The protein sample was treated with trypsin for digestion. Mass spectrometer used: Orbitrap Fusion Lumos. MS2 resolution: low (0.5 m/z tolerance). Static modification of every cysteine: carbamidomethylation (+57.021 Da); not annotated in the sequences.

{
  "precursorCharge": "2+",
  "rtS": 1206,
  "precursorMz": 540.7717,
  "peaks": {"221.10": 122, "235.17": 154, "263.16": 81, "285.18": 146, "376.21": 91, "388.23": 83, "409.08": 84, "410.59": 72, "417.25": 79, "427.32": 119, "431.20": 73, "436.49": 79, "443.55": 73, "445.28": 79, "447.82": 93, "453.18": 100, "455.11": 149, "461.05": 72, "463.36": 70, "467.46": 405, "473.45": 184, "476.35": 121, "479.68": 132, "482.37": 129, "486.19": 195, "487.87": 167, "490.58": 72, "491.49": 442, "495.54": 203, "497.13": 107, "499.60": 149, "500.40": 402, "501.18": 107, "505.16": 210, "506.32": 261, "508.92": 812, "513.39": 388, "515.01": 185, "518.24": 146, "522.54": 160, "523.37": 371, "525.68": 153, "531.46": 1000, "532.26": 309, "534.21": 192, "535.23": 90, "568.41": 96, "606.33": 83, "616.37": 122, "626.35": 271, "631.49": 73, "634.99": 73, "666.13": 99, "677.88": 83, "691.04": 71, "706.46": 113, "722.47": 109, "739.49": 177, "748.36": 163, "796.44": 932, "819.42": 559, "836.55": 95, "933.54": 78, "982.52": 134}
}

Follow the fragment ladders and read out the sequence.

The precursor, m/z 540.7717 with charge state 2+, has neutral mass 1079.529 Da.

y series, reading in from the C-terminus, initial value water plus a proton (19.018):
y? 376.21: +357.19 = a gap that this step does not resolve
y? 513.39: +137.18 = H
y? 626.35: +112.96 = L/I
y? 739.49: +113.14 = L/I
y? 796.44: +56.95 = G
y? 933.54: +137.10 = H
What remains between the final y ion and the whole peptide (MH+)? 147.00 = maybe F, or M(+15.99)

b ions in order from the N-terminus, measured from a proton (1.007):
b2 285.18: +284.17 = a gap that may be F + H, or H + M(+15.99), or K/Q + R (this step gives no order)
b4 455.11: +169.93 = a gap that may be A + V, or G + L/I (this step gives no order)
b5 568.41: +113.30 = L/I

Putting the steps together: <147.00>HGLLH<357.19>. This is not a full sequence. L = Leu or Ile.

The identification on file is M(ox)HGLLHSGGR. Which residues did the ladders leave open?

M(ox) weighs 147.035, for the gap of 147.00.
SGGR weighs 357.176, for the gap of 357.19.
The peptide's calculated mass is 1079.529 Da.

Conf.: confident
What each peak is:
285.18 b2
376.21 y4
427.32 a4
455.11 b4
467.46 y9^2+
513.39 y5
531.46 precursor-H2O^2+
568.41 b5
626.35 y6
739.49 y7
796.44 y8
933.54 y9